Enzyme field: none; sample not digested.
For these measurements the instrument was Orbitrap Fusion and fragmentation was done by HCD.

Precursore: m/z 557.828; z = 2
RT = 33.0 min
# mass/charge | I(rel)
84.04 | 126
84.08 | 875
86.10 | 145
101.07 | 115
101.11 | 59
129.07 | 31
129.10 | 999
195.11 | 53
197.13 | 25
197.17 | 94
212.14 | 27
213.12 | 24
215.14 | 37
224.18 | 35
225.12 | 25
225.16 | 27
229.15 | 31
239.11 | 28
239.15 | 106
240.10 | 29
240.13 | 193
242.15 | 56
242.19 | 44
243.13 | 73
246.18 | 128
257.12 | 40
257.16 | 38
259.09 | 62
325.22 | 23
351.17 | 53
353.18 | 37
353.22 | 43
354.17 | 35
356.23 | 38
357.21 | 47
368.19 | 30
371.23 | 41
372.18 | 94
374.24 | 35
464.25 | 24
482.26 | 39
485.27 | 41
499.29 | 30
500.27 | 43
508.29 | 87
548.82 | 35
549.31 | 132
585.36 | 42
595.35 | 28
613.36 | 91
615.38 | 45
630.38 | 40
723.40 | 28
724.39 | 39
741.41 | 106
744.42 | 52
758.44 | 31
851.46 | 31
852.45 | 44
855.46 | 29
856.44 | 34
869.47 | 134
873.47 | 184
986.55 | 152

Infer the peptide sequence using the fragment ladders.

Given a precursor m/z of 557.828 and a charge of 2+, the neutral mass equals 1113.641 Da.

y series, reading in from the C-terminus, initial value water plus a proton (19.018):
y2 246.18: +227.16 = a gap that fits K + V (order open)
y3 374.24: +128.06 = Q
y5 615.38: +241.14 = a gap that fits L/I + Q (order open)
y6 744.42: +129.04 = E
y7 873.47: +129.05 = E
y8 986.55: +113.08 = L/I
MH+ exceeds the last y ion by 128.10, corresponding to K

b series, read from the N-terminus, starting from a proton (1.007):
b2 242.19: +241.18 = a gap that fits K + L/I (order open)
b3 371.23: +129.04 = E
b4 500.27: +129.04 = E
b5 613.36: +113.09 = L/I
b6 741.41: +128.05 = Q
b7 869.47: +128.06 = Q
From the last b ion to the whole peptide (MH+, less water): 227.17 = a gap that fits K + V (order open)

From these steps alone: KLEELQQ[227.16 Da]. L stands for leucine or isoleucine, which have the same mass.

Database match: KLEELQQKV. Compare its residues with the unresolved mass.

The gap of 227.16 is KV, calculated 227.163.
Whole peptide: calculated 1113.639 Da, measured 1113.641.

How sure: high, 99%
Explained peaks:
m/z 84.04: imm. E-H2O
m/z 84.08: imm. K-NH3
m/z 86.10: imm. L/I
m/z 101.07: imm. Q
m/z 101.11: a1
m/z 224.18: b2-H2O
m/z 225.16: b2-NH3
m/z 229.15: y2-NH3
m/z 242.19: b2
m/z 246.18: y2
m/z 353.22: b3-H2O
m/z 354.17: internal LEE-H2O
m/z 356.23: y3-H2O
m/z 357.21: y3-NH3
m/z 371.23: b3
m/z 372.18: internal LEE
m/z 374.24: y3
m/z 482.26: b4-H2O
m/z 485.27: y4-NH3
m/z 499.29: b8++
m/z 500.27: b4
m/z 548.82: precursor-H2O++
m/z 549.31: precursor-NH3++
m/z 585.36: a5
m/z 595.35: b5-H2O
m/z 613.36: b5
m/z 615.38: y5
m/z 723.40: b6-H2O
m/z 724.39: b6-NH3
m/z 741.41: b6
m/z 744.42: y6
m/z 851.46: b7-H2O
m/z 852.45: b7-NH3
m/z 855.46: y7-H2O
m/z 856.44: y7-NH3
m/z 869.47: b7
m/z 873.47: y7
m/z 986.55: y8